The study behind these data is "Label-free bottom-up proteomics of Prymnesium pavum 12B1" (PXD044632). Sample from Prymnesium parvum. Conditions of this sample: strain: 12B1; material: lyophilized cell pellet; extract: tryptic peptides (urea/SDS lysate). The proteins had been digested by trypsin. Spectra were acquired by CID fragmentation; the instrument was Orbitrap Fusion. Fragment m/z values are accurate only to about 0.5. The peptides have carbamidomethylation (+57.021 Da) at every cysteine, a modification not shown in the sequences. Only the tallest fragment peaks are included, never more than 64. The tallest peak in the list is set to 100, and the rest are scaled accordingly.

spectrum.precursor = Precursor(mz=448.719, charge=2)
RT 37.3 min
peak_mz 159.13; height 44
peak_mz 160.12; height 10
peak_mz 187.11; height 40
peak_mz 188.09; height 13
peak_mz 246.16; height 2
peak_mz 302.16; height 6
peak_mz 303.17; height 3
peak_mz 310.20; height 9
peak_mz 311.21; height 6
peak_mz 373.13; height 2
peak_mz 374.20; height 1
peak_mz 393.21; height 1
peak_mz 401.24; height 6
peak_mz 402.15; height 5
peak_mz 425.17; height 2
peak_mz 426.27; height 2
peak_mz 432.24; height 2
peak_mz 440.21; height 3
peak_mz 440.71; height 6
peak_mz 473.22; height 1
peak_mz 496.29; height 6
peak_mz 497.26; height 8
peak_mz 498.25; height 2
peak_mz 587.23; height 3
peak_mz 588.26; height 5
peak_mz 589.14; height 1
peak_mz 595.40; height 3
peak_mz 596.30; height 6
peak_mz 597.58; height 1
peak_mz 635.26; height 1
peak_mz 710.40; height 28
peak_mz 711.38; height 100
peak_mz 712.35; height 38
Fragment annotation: [(159.13, "a2"), (187.11, "b2"), (302.16, "b3"), (310.20, "y2"), (401.24, "b4"), (496.29, "y4"), (587.23, "b6"), (595.40, "y5"), (710.40, "y6")]
Best match: SVDVADYK
Confidence in the match: 99%
Could also be: none in contention
Chemical formula: C39H61N9O15 | Bond coverage: 4 of 7 | From protein: Uncharacterized protein (AB1Y20_008974, A0AB34K2I1) | Observed mass: 895.423 Da